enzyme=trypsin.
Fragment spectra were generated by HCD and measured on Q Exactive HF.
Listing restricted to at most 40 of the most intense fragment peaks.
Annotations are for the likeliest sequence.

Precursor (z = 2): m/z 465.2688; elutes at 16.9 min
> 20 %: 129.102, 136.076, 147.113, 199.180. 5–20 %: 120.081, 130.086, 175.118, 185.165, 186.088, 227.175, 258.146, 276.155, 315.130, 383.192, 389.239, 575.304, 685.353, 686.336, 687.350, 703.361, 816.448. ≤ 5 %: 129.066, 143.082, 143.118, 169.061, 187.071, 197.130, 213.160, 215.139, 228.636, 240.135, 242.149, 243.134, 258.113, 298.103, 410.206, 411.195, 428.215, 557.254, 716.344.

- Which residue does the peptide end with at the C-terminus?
  Lysine [K].

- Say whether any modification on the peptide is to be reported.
  No reportable modification.

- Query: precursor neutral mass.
  928.523 Da, i.e. (m/z − 1.00728) × 2.

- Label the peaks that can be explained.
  {"y1-H2O": 129.102, "y1-NH3": 130.086, "y1": 147.113, "GE-H2O internal": 169.061, "QG internal": 186.088, "GE internal": 187.071, "a2": 199.180, "EI-CO internal": 215.139, "b2": 227.175, "IQ internal": 242.149, "EI internal": 243.134, "y2-H2O": 258.146, "y2": 276.155, "QGE internal": 315.130, "y3": 389.239, "IQGE internal": 428.215, "y5": 575.304, "y6-H2O": 685.353, "y6-NH3": 686.336, "y6": 703.361, "y7": 816.448}

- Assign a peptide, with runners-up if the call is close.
  1) LIQGEIEK (confident)

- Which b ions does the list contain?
  b2.

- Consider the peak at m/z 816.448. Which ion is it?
  At m/z 816.448 the ion is y7, which denotes the last 7 residues (IQGEIEK), charge 1+.

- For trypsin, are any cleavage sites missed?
  Missed cleavages: none.

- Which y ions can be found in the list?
  y1, y2, y3, y5, y6 and y7.